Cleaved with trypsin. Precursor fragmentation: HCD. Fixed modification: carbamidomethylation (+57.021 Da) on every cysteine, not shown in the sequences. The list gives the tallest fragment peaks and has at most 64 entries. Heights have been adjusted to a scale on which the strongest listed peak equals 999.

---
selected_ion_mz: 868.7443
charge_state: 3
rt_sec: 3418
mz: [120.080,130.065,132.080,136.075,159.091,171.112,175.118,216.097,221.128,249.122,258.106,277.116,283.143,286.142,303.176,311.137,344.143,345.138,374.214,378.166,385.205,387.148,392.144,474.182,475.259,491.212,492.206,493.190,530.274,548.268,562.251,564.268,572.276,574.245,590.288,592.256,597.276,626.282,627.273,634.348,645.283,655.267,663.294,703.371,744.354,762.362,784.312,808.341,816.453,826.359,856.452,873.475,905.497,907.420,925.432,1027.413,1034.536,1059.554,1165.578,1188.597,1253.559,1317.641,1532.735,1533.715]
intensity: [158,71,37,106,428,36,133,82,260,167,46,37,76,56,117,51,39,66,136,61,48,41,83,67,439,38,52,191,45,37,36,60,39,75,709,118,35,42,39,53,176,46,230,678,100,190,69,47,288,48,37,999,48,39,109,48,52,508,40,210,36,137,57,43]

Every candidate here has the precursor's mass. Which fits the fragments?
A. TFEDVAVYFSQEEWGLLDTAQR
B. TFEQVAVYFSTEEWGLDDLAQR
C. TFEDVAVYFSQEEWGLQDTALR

Answer: A (TFEDVAVYFSQEEWGLLDTAQR). Matched b and y ions per candidate: 20 for A, 5 for B and 16 for C.

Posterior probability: 0.99
Fragment ions:
873.475	y8
590.288	y5
703.371	y6
1059.554	y9
475.259	y4
159.091	immonium W
816.453	y7
221.128	a2
663.294	b6
1188.597	y10
493.190	b4
762.362	b7
645.283	b6-H2O
249.122	b2
120.080	immonium F
1317.641	y11
374.214	y3
175.118	y1
592.256	b5
303.176	y2
925.432	b8
136.075	immonium Y
744.354	b7-H2O
392.144	int. FED
216.097	int. SQ
283.143	int. YF-CO
574.245	b5-H2O
474.182	int. SQEE
345.138	int. SQE
378.166	b3
564.268	a5
1532.735	y13
492.206	int. FSQE
311.137	int. YF
385.205	int. DVAV
258.106	int. QE
530.274	y9^2+
387.148	int. QEE
572.276	y5-H2O
907.420	b8-H2O
344.143	int. EDV
491.212	int. FEDV
277.116	int. FE
856.452	y8-NH3
171.112	int. VA